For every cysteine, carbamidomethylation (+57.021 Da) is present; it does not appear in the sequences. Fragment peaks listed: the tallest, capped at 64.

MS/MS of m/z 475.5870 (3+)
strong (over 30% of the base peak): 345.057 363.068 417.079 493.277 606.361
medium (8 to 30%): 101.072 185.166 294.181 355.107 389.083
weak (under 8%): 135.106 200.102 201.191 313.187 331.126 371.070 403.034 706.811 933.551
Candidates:
- SNEFEIVLAQFK: 0.90
Monoisotopic mass: 1423.7347 Da
Mass error: +3.1 ppm
Matched intensity: 27%
Protein: Nesprin-2 (Syne2, Q6ZWQ0)
Location: 5475-5486
Protein's organism: Mus musculus
Observed mass: 1423.739 Da
Fragment assignments: 101.072 is immonium Q | 294.181 is y2+ | 313.187 is int(LAQ) | 331.126 is b3+ | 493.277 is y4+ | 606.361 is y5+

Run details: Species of origin: Mus musculus. Protein digestion was performed with trypsin. Mass spectrometer Q Exactive, fragmentation HCD.